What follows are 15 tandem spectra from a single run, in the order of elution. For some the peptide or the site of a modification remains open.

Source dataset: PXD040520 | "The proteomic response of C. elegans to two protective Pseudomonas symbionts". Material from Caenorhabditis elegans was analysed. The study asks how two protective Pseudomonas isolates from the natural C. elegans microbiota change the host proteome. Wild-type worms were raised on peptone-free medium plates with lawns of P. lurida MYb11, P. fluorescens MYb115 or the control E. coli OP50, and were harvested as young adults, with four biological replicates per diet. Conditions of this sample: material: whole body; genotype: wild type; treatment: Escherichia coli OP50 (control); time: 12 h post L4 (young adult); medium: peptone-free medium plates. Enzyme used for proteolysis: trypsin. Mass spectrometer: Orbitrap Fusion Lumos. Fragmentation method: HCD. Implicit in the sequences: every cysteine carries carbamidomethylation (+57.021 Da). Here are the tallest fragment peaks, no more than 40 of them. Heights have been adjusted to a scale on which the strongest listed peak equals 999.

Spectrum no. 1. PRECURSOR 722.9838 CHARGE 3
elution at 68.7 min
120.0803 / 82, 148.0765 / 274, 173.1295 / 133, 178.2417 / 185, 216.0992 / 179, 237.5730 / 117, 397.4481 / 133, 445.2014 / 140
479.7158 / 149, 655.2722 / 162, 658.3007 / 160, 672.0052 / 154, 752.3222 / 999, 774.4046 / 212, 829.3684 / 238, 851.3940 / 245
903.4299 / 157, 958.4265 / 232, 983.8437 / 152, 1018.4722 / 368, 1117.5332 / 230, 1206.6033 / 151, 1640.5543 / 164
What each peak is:
mz,ion
752.3222,y6
851.3940,y7
829.3684,b8
958.4265,b9
479.7158,b9++
First choice: AGNEKDVDEAADTVGCCSLR
Confidence: 0.60

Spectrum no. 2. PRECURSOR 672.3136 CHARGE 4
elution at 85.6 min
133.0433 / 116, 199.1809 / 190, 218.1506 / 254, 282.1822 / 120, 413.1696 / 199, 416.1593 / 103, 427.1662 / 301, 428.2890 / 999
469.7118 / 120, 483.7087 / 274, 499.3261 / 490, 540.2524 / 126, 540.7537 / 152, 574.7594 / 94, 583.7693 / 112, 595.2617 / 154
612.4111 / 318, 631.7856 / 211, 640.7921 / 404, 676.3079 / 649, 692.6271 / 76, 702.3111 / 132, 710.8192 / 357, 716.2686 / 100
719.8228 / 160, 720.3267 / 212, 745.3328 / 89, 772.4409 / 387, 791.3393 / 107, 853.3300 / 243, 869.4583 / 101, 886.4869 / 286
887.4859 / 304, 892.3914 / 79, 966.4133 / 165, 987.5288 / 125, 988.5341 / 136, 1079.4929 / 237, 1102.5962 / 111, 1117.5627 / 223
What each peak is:
mz,ion
428.2890,y4
676.3079,b12++
499.3261,y5
640.7921,b11++
772.4409,y7
710.8192,b13-H2O++
612.4111,y6
887.4859,y8 iso1
427.1662,b7++
886.4869,y8
483.7087,b8++
218.1506,y2
853.3300,b7
1079.4929,b9
720.3267,b13++ iso1
631.7856,b11-H2O++
966.4133,b8
719.8228,b13++
540.7537,b9++ iso1
988.5341,y9 iso1
540.2524,b9++
987.5288,y9
282.1822,internal-LAP
133.0433,immonium C(cam)
583.7693,b10++
416.1593,b3
869.4583,y8-NH3
716.2686,b6
574.7594,b10-H2O++
First choice: YDHANDHIISNASCTTNCLAPLAK
Confidence: 0.99
Molecular formula: C112H176N34O39S2
Error: -0.8 ppm
Cleavages seen: 16 of 23
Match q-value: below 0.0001

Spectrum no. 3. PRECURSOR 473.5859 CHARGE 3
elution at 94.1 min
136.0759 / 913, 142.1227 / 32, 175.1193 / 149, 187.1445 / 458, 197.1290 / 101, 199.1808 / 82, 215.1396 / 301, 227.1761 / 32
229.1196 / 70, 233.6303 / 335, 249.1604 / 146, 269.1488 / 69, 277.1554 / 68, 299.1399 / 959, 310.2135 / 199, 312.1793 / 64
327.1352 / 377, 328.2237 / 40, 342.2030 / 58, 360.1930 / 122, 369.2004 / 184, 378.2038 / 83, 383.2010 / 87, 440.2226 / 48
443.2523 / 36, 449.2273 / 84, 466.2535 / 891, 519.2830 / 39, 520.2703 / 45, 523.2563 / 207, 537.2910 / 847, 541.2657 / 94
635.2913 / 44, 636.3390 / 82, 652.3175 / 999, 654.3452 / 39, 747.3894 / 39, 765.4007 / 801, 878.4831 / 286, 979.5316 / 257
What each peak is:
mz,ion
652.3175,y6
299.1399,a2
136.0759,immonium Y
466.2535,y4
537.2910,y5
765.4007,y7
187.1445,internal-IT-CO
327.1352,b2
233.6303,y4++
215.1396,internal-IT
878.4831,y8
979.5316,y9
523.2563,b4-H2O
310.2135,internal-ITI-H2O
369.2004,y3
175.1193,y1
249.1604,internal-YI-CO
360.1930,internal-YIT-H2O
197.1290,internal-IT-H2O
541.2657,b4
383.2010,y7++
449.2273,y4-NH3
378.2038,internal-YIT
636.3390,b5-H2O
199.1808,internal-II-CO
229.1196,internal-ID
269.1488,y5++
277.1554,internal-YI
312.1793,y2
342.2030,internal-IID
440.2226,b3
520.2703,y5-NH3
635.2913,y6-NH3
328.2237,internal-ITI
747.3894,y7-H2O
654.3452,b5
443.2523,internal-TIID
227.1761,internal-II
First choice: YYITIIDAPGHR
Confidence: 0.99
Molecular formula: C66H99N17O18
Error: +0.3 ppm
Cleavages seen: 10 of 11
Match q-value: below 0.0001

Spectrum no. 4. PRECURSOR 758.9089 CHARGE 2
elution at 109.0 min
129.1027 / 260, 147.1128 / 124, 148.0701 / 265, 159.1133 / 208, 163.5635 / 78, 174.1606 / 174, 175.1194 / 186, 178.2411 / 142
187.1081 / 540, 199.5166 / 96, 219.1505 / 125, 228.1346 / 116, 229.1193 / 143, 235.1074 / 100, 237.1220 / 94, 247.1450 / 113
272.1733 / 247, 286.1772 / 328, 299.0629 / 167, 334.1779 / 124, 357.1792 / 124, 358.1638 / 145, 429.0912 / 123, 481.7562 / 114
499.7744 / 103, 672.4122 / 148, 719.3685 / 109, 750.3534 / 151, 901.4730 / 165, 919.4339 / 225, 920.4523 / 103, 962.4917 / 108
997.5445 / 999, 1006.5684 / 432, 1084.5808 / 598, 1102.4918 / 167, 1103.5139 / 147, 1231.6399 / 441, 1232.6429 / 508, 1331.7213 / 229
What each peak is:
mz,ion
997.5445,y9
1084.5808,y10
187.1081,b2
1232.6429,y11 iso1
1231.6399,y11
286.1772,b3
272.1733,y2
159.1133,a2
175.1194,y1
672.4122,y6
219.1505,internal-VF-CO
334.1779,internal-VFS
247.1450,internal-VF
235.1074,internal-FS
First choice: SVVFSPNNSSLLPR
Confidence: 0.99
Molecular formula: C67H109N19O21
Error: -0.9 ppm
Cleavages seen: 7 of 13
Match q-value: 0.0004

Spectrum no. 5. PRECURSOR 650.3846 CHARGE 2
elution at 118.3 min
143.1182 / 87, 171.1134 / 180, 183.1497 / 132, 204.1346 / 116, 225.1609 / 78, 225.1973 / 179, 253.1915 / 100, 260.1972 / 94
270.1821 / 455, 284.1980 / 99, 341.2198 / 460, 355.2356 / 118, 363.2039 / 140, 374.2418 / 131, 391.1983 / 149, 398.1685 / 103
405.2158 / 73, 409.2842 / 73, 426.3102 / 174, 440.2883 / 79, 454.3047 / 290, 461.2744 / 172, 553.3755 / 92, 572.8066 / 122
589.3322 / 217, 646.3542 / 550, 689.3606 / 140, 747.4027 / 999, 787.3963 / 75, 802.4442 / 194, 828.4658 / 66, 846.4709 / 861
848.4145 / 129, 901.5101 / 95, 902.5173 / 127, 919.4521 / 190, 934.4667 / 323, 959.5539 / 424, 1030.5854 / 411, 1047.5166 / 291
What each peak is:
mz,ion
747.4027,y9
846.4709,y10
646.3542,y8
341.2198,b4
270.1821,b3
959.5539,y11
1030.5854,y12
454.3047,b5
589.3322,y7
171.1134,b2
426.3102,a5
461.2744,y5
374.2418,y4
204.1346,y2
284.1980,internal-LVA
553.3755,b6
143.1182,a2
828.4658,y10-H2O
First choice: GLVALVTGGASGLGK
Confidence: 0.99
Molecular formula: C57H102N16O18
Error: -0.9 ppm
Cleavages seen: 10 of 14
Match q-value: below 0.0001

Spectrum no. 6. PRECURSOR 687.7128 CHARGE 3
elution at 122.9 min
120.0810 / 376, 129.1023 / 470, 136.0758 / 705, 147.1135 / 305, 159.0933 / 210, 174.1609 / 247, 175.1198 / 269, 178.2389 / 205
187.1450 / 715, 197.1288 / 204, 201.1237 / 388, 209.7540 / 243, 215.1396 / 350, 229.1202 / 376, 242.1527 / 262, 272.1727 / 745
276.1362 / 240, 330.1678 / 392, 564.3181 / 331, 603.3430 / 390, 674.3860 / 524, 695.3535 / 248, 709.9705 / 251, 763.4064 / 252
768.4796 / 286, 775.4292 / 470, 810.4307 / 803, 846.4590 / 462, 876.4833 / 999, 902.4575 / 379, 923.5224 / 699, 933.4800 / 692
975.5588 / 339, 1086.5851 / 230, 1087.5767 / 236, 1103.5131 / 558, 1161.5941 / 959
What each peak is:
mz,ion
876.4833,y9
810.4307,b7
136.0758,immonium Y
923.5224,b8
674.3860,y7
775.4292,y8
129.1023,y1-H2O
603.3430,y6
201.1237,a2
229.1202,b2
975.5588,y10
147.1135,y1
1086.5851,b9
First choice: DLKPENLLYVTTASNAALK
Confidence: 0.99
Molecular formula: C92H153N23O30
Error: +0.6 ppm
Cleavages seen: 9 of 18
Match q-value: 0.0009

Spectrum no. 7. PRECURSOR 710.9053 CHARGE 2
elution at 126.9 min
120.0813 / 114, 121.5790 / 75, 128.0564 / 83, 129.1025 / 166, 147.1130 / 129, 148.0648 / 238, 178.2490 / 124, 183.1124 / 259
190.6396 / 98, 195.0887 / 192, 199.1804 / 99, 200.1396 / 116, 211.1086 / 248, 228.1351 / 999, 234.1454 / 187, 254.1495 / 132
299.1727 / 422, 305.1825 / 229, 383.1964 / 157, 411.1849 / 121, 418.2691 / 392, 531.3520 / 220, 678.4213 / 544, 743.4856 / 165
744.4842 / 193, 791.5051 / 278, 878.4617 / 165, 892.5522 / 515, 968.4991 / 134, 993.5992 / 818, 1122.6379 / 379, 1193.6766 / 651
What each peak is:
mz,ion
228.1351,b2
993.5992,y9
1193.6766,y11
678.4213,y6
892.5522,y8
299.1727,b3
418.2691,y4
1122.6379,y10
791.5051,y7
211.1086,b2-NH3
305.1825,y3
531.3520,y5
234.1454,y2
129.1025,y1-H2O
147.1130,y1
411.1849,b4-NH3
200.1396,a2
120.0813,immonium F
First choice: LNAETTLFIIASK
Confidence: 0.99
Molecular formula: C65H109N15O20
Error: -0.9 ppm
Cleavages seen: 11 of 12
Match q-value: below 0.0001

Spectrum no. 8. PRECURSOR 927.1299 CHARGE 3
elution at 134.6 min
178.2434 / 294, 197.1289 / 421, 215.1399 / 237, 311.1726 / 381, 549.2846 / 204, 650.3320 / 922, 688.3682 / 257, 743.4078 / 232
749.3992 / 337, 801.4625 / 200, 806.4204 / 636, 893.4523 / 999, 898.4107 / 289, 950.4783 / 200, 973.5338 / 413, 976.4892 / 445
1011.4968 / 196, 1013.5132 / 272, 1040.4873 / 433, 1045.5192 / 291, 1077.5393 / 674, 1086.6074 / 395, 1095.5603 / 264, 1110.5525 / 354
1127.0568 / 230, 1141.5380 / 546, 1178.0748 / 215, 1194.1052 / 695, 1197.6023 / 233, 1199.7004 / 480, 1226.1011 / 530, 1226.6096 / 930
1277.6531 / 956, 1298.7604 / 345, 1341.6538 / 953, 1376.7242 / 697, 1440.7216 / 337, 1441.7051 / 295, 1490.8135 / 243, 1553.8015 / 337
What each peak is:
mz,ion
893.4523,y8
1277.6531,y12-CH4SO
1341.6538,y12
1226.6096,y22++ iso1
650.3320,y5
1376.7242,y13-CH4SO
1194.1052,y22-CH4SO++
1077.5393,y10-CH4SO
806.4204,y7
1141.5380,y10
1226.1011,y22++
976.4892,y9-CH4SO
1040.4873,y9
197.1289,b2-H2O
311.1726,b3-H2O
1440.7216,y13
749.3992,y6
1553.8015,y14
1045.5192,y19++
215.1399,b2
1127.0568,y20++
549.2846,y4
First choice: LTNPTYGDLNHLVSLTM[Oxidation]SGVTTCLR
Confidence: 0.99
Molecular formula: C118H195N33O40S2
Error: -0.1 ppm
Cleavages seen: 14 of 24
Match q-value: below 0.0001

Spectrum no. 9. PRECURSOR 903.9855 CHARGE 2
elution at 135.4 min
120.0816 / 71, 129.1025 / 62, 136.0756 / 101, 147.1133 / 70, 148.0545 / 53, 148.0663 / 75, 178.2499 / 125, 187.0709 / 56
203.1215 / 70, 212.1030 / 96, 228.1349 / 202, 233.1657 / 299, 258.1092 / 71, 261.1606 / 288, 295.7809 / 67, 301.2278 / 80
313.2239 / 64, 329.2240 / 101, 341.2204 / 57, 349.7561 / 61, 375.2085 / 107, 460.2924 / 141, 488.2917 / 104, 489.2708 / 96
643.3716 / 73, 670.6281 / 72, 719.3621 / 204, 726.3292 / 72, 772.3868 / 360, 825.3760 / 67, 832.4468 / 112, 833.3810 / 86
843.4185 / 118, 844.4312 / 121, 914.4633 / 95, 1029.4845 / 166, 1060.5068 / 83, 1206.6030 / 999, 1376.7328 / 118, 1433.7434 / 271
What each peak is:
mz,ion
1206.6030,y10
233.1657,a2
261.1606,b2
1433.7434,b13
719.3621,y6
228.1349,internal-QV
460.2924,a5
1376.7328,y12
832.4468,y7
375.2085,internal-FIGG
488.2917,b5
136.0756,immonium Y
489.2708,y4
212.1030,internal-PN
120.0816,immonium F
147.1133,y1
129.1025,y1-H2O
341.2204,internal-IGGL
First choice: IFIGGLPNYLTEDQVK
Confidence: 0.99
Molecular formula: C84H131N19O25
Error: +0.1 ppm
Cleavages seen: 9 of 15
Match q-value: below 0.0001

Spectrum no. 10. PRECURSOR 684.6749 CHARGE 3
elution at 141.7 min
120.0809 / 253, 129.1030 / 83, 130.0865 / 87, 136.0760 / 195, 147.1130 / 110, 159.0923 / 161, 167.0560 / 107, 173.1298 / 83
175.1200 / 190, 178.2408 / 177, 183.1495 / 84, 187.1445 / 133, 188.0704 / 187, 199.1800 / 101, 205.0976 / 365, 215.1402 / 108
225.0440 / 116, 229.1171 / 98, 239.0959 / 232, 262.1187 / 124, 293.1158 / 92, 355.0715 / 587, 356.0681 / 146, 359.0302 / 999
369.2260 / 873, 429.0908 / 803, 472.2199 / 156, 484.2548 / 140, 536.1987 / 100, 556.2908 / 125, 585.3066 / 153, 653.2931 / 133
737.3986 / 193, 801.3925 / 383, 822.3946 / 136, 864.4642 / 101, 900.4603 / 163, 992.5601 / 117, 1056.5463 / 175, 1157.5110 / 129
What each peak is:
mz,ion
369.2260,y3
801.3925,y7
120.0809,immonium F
136.0760,immonium Y
737.3986,y7-CH4SO
175.1200,y1
1056.5463,y10
900.4603,y8
484.2548,y4
992.5601,y10-CH4SO
536.1987,b4
293.1158,b2
First choice: YEQDITFVGVVGM[Oxidation]LDPPR
Confidence: 0.90
Molecular formula: C92H142N22O29S
Error: -0.2 ppm
Cleavages seen: 8 of 17
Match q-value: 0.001

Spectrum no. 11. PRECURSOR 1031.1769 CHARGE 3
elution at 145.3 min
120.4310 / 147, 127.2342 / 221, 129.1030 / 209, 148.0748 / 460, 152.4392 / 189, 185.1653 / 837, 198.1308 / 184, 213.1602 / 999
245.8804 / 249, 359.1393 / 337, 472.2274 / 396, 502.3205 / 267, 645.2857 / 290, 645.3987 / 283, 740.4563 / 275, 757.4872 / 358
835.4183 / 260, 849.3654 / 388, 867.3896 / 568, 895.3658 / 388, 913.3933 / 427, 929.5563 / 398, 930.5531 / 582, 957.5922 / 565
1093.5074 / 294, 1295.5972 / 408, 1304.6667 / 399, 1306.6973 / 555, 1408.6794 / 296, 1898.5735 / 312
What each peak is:
mz,ion
213.1602,b2
185.1653,a2
957.5922,y9
1295.5972,b25++
757.4872,y7
645.2857,b11++
740.4563,y7-NH3
502.3205,y4
129.1030,y1-H2O
First choice: VLVDM[Oxidation]SM[Oxidation]TQDHEVGDGTTSVTVLAAELLK
Confidence: 0.60

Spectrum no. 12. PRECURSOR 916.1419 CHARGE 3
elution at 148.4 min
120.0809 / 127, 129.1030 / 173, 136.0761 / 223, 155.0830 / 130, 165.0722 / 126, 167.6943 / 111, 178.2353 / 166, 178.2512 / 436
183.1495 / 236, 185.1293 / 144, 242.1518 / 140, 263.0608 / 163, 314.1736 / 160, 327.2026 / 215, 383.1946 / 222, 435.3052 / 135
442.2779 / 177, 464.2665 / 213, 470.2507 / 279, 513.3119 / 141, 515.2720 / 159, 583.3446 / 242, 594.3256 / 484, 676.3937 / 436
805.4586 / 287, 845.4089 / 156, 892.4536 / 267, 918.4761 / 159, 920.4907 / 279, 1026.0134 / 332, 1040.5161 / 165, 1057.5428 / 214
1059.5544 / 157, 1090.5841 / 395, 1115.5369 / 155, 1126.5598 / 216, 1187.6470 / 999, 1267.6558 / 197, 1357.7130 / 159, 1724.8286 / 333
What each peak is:
mz,ion
1187.6470,y11
594.3256,y11++
1090.5841,y10
805.4586,y7
920.4907,y8
136.0761,immonium Y
383.1946,internal-PGLD
1057.5428,b9
464.2665,y4
1267.6558,b11
1040.5161,b9-NH3
314.1736,b3
185.1293,b2
155.0830,internal-PG
120.0809,immonium F
First choice: IAEWNSDKLPIYEPGLDEIVFAAR
Confidence: 0.90
Molecular formula: C127H192N30O38
Error: +0.9 ppm
Cleavages seen: 9 of 23
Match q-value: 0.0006

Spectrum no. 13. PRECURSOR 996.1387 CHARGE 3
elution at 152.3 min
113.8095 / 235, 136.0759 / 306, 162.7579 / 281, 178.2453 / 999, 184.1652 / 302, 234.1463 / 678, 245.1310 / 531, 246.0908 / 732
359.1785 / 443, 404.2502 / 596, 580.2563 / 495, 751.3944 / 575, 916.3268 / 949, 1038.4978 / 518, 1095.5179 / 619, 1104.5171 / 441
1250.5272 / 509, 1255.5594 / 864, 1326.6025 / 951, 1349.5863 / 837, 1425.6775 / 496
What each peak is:
mz,ion
1326.6025,y13
1255.5594,y12
1349.5863,b13
246.0908,b2
234.1463,y2
1095.5179,y11
404.2502,y4
751.3944,y7
245.1310,internal-MI
1038.4978,y10
1250.5272,b12
1425.6775,y14
359.1785,b3
First choice: NMITGTSQADCAVLVVACGTGEFEAGISK
Confidence: 0.90
Molecular formula: C124H204N34O45S3
Error: +2.0 ppm
Cleavages seen: 12 of 28
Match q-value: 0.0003

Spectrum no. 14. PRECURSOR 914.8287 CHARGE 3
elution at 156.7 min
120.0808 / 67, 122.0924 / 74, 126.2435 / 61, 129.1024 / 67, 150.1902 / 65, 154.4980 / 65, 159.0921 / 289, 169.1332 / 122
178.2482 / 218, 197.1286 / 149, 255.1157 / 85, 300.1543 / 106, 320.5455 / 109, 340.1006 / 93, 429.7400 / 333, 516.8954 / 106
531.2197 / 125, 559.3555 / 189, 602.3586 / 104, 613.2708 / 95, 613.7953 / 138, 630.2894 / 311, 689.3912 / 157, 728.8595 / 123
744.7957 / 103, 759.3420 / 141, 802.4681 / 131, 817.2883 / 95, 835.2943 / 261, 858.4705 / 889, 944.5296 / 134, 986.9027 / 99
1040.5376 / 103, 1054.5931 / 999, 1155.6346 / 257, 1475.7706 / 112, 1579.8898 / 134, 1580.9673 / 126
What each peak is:
mz,ion
1054.5931,y10
858.4705,y8
429.7400,y8++
630.2894,b5
159.0921,immonium W
1155.6346,y11
559.3555,y5
197.1286,internal-PV
759.3420,b6
1579.8898,y15
531.2197,b4
169.1332,internal-PV-CO
300.1543,internal-DIA
613.2708,b5-NH3
First choice: [Acetyl]-STWNVEYLKPTLLTPVPSDIAISR
Confidence: 0.90
Molecular formula: C126H200N30O38
Error: +0.1 ppm
Cleavages seen: 8 of 23
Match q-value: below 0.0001

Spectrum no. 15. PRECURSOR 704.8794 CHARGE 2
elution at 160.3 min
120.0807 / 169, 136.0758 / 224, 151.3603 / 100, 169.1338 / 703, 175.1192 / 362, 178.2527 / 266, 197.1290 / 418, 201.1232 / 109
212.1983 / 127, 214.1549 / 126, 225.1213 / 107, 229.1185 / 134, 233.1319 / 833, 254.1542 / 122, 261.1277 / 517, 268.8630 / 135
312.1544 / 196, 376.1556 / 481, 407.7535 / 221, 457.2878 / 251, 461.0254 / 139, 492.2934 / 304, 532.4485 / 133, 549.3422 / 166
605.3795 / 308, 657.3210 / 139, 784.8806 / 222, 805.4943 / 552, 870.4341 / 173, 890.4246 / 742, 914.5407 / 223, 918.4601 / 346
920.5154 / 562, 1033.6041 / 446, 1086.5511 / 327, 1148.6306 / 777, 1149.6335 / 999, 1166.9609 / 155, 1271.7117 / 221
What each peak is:
mz,ion
1149.6335,y10 iso1
233.1319,a2
1148.6306,y10
920.5154,y8
805.4943,y7
261.1277,b2
376.1556,b3
1033.6041,y9
197.1290,b2-CH4SO
175.1192,y1
605.3795,y5
492.2934,y4
312.1544,b3-CH4SO
120.0807,immonium F
229.1185,internal-LD
201.1232,internal-SL
First choice: M[Oxidation]LDLDSLIAFVR
Confidence: 0.99
Molecular formula: C63H105N15O19S
Error: +0.8 ppm
Cleavages seen: 7 of 11
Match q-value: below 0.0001